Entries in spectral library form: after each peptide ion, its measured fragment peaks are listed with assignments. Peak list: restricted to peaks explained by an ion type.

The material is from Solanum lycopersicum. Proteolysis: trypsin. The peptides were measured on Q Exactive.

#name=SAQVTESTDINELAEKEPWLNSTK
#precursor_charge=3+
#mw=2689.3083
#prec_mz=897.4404
M/Z	norm. int.	assignment
129.102	131	y1-H2O
131.082	358	a2
147.113	96	y1
159.077	419	b2
159.090	49	immonium W
200.103	118	int AQ
200.139	186	int QV-CO
228.135	157	int QV
231.098	106	int TE
244.093	47	int NE
248.161	87	y2
287.135	999	b3
335.192	130	y3
357.178	50	int INE
358.210	124	a4
386.203	201	b4
449.236	264	y4
562.320	152	y5
828.427	92	y7-NH3
829.922	97	y14²⁺
830.424	108	y14²⁺ 13C
845.452	725	y7
886.467	215	y15²⁺
943.979	156	y16²⁺
956.492	51	y8-H2O
974.494	212	y8
994.498	201	y17²⁺
1029.515	116	y18-NH3²⁺
1038.020	462	y18²⁺
1093.537	48	y19-H2O²⁺
1094.028	101	y19-NH3²⁺
1144.053	104	y20-H2O²⁺
1144.562	167	y20-H2O²⁺ 13C
1153.065	721	y20²⁺
1194.096	107	y21-NH3²⁺
1213.615	45	y10-H2O
1302.667	390	y11
1415.758	217	y12
1641.820	56	y14-NH3
1658.837	180	y14
Assignment confidence: 0.99

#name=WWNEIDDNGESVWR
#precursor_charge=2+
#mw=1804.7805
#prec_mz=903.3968
M/Z	norm. int.	assignment
159.092	713	immonium W
175.119	418	y1
216.099	148	int NE-CO
244.092	117	int NE
345.172	430	a2
361.197	123	y2
373.168	330	b2
547.299	310	y4
733.367	189	y6
847.401	562	y7
962.431	458	y8
1077.458	999	y9
1190.549	464	y10
1319.593	380	y11
1433.653	904	y12
Assignment confidence: 0.99

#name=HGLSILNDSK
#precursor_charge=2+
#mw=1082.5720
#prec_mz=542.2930
M/Z	norm. int.	assignment
110.072	999	immonium H
129.102	405	y1-H2O
130.086	168	y1-NH3
147.113	270	y1
195.088	485	b2
216.135	47	y2-H2O
234.145	526	y2
258.145	50	int GLS
290.161	159	b3-H2O
308.173	157	b3
349.172	53	y3
377.191	170	b4-H2O
395.205	133	b4
463.216	205	y4
480.296	81	a5
490.279	155	b5-H2O
508.289	189	b5
576.302	50	y5
621.377	104	b6
776.414	114	y7
850.440	196	b8
889.492	91	y8
946.522	299	y9
Assignment confidence: 0.99